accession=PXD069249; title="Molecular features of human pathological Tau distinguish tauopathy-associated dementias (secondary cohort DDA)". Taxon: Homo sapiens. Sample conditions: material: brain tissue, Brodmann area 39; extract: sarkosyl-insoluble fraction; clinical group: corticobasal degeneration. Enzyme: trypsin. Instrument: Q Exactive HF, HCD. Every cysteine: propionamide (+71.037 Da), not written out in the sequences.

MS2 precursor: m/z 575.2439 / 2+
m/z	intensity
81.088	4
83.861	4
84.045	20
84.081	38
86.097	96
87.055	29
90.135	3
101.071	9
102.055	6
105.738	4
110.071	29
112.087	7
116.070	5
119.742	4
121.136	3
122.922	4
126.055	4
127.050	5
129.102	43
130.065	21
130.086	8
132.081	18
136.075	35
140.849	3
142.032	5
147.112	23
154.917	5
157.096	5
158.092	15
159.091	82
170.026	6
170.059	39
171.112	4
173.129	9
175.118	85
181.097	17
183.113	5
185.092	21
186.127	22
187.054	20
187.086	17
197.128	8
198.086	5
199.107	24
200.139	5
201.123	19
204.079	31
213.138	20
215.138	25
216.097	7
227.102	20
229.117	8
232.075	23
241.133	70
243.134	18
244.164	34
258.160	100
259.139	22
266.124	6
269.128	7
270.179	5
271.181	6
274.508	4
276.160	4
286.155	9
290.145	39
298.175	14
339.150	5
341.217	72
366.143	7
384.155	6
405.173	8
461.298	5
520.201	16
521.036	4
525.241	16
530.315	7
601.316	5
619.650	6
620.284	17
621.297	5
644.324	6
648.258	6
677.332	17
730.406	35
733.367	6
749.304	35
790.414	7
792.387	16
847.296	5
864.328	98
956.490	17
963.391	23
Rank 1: WVDTQDDDR
Confidence in the match: 99%
Mods: none | Formula: C47H68N14O20 | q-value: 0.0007 | Taxon: Homo sapiens | Observed mass: 1148.473 Da | Cleavage: one end was not made by the enzyme
Peak annotations: Imm-Q-NH3 = 84.045, Imm-Q = 101.071, Imm-R-NH3 = 112.087, y(1)-NH3 = 158.092, Imm-W = 159.091, y(1) = 175.118, a(2) = 258.160, b(2) = 286.155, y(2) = 290.145, y(3) = 405.173, y(4) = 520.201, y(5) = 648.258, y(6) = 749.304, y(7)-NH3 = 847.296, y(7) = 864.328, y(8) = 963.391